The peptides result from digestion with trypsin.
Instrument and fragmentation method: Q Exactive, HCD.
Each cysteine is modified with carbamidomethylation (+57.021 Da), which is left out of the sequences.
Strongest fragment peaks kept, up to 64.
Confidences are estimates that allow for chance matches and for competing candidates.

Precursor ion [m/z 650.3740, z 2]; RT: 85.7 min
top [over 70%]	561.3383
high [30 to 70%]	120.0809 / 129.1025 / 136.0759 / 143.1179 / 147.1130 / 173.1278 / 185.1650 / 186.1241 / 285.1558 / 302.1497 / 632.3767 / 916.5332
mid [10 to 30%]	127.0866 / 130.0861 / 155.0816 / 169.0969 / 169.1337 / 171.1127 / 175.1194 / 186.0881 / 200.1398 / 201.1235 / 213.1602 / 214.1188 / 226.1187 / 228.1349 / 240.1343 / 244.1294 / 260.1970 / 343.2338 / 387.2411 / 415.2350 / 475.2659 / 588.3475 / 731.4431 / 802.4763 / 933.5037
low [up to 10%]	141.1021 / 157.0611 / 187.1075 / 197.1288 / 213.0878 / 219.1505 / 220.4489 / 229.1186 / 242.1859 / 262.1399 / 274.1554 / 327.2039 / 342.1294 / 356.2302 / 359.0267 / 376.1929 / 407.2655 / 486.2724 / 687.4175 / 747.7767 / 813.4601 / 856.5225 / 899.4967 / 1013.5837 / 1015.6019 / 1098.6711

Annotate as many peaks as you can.
120.0809 F immonium, 127.0866 int PG-CO, 129.1025 y(1)-H2O+, 130.0861 y(1)-NH3+, 141.1021 int AP-CO, 143.1179 a(2)+, 147.1130 y(1)+, 155.0816 int PG, 169.0969 int AP, 171.1127 b(2)+, 186.0881 int NA, 186.1241 int NV-CO, 200.1398 int IN-CO, 214.1188 int NV, 226.1187 int APG, 228.1349 int IN, 242.1859 y(2)-H2O+, 260.1970 y(2)+, 285.1558 b(3)+, 302.1497 int PGF, 327.2039 int INV, 407.2655 y(3)+, 415.2350 int PGFI, 561.3383 y(5)+, 632.3767 y(6)+, 731.4431 y(7)+, 802.4763 y(8)+, 899.4967 y(9)-NH3+, 916.5332 y(9)+, 1015.6019 y(10)+

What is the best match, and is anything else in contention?
#1 GINVNAVAPGFIK [99%]

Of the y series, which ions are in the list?
y1, y2, y3, y5, y6, y7, y8, y9 and y10.